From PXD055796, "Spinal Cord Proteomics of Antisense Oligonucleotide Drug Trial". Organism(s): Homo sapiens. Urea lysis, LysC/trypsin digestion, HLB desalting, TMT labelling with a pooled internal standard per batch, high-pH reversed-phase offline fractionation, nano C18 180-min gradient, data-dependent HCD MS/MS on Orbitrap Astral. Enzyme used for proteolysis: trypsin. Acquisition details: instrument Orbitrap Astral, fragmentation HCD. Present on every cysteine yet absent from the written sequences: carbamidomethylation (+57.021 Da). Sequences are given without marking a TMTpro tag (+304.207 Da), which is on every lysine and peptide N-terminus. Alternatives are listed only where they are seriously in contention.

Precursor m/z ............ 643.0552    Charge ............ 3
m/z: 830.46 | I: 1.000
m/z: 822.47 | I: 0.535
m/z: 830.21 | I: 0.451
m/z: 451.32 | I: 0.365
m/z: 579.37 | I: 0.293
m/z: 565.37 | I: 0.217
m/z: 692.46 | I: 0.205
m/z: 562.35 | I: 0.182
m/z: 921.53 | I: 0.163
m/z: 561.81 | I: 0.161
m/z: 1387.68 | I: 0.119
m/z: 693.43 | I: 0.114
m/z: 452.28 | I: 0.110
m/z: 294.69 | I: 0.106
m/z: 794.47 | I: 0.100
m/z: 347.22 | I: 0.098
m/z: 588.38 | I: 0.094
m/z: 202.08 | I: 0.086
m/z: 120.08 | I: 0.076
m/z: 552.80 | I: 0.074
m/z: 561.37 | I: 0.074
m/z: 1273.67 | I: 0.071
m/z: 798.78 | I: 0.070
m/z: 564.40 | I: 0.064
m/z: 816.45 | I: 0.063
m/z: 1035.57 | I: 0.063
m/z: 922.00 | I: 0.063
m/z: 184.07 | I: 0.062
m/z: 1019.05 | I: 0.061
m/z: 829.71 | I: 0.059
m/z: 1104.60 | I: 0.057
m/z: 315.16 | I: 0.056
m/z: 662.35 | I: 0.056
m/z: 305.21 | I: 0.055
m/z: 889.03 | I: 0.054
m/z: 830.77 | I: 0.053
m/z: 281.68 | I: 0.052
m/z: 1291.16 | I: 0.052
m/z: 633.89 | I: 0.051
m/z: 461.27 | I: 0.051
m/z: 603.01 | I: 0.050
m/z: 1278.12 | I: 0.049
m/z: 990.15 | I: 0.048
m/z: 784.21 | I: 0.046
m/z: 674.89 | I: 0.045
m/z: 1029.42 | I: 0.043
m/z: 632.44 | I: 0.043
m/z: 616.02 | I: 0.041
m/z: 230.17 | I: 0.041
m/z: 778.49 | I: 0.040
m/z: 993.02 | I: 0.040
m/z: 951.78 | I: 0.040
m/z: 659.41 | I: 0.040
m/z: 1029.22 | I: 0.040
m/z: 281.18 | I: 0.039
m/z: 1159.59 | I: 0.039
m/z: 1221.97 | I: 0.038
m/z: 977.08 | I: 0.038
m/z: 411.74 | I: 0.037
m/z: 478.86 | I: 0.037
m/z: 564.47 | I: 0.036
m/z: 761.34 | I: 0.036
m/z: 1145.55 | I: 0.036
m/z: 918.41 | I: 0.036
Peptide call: FLQEVNSLIQK
Match confidence: very high, 99%
Precursor mass error: +0.1 ppm; Explained intensity: 40%; Backbone bonds with an ion: 9 of 10; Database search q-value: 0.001; From protein: Probable E3 ubiquitin-protein ligase HECTD4 (HECTD4, Q9Y4D8); Order taken from the database: S7-L8
Identified fragments:
m/z 120.08: immonium F
m/z 281.68: y2-17^2+
m/z 305.21: tag ion
m/z 315.16: int NSL
m/z 451.32: y1
m/z 452.28: b1
m/z 561.37: y2-18
m/z 562.35: y2-17
m/z 565.37: b2
m/z 579.37: y2
m/z 692.46: y3
m/z 693.43: b3
m/z 794.47: a4
m/z 822.47: b4
m/z 921.53: b5
m/z 1035.57: b6
m/z 1104.60: b7-18